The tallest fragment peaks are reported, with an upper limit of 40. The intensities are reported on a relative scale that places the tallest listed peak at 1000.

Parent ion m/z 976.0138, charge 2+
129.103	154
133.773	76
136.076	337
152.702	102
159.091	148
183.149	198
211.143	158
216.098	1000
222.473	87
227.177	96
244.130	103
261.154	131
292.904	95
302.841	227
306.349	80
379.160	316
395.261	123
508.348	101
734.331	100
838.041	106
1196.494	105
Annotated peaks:
| m/z | ion |
|---|---|
| 216.098 | b2 |
| 136.076 | imm Y |
| 379.160 | b3 |
| 129.103 | y1-H2O |
| 159.091 | imm W |
| 261.154 | y2 |
| 244.130 | y2-NH3 |
| 227.177 | internal-LI |
Ranked matches:
  TNYISEWIENITLINK - 0.60
  anything else - 0.40

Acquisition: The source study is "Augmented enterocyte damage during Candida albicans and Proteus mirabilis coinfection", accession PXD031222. Species listed for the study: Candida albicans and Proteus mirabilis HI4320. The study asks why coinfection of enterocytes with Candida albicans and Proteus mirabilis causes more host cell damage than either microbe alone. For proteomics, P. mirabilis was grown in plain cell culture medium (KBM) or in Candida-conditioned KBM (CCM) for 5 h. Bacterial pellets (proteome) and supernatants (secretome) were analysed to compare hemolysin HpmA abundance. Sample conditions: strain: HI4320; medium: KBM cell culture medium; treatment: none (unconditioned medium); time: 5 h. Enzyme used for proteolysis: trypsin. Run on Q Exactive HF.